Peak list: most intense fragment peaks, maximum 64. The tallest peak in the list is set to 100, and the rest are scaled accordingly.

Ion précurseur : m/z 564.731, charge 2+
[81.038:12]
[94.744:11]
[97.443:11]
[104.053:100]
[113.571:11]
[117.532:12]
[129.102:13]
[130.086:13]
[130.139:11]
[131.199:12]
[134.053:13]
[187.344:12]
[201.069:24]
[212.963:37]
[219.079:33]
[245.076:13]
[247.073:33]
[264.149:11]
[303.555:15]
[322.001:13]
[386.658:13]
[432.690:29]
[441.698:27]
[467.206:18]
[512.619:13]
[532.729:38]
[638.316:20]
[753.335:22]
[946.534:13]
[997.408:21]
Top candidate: MDEDSKM(ox)EK
Certainty: very high, 99%
PTMs: oxidation on M7 | Molecular formula: C43H73N11O20S2 | Intensity explained: 58% | Bond coverage: 4 of 8 | Protein's organism: Bos taurus
Peaks accounted for: 104.053 = imm. M | 532.729 = p-CH4SO 2+ | 219.079 = a2 | 247.073 = b2 | 432.690 = y7-H2O 2+ | 441.698 = y7 2+ | 753.335 = y6 | 997.408 = y8 | 638.316 = y5 | 129.102 = y1-H2O | 245.076 = int DE | 130.086 = y1-NH3

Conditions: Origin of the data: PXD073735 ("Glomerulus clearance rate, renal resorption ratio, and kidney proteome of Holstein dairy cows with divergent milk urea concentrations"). Sample origin: Bos taurus. Recorded for this sample: strain: German Holstein; material: kidney cortex and medulla; medium: total mixed ration, 15% crude protein. Digestion: trypsin. Tandem mass spectra were obtained on Q Exactive HF.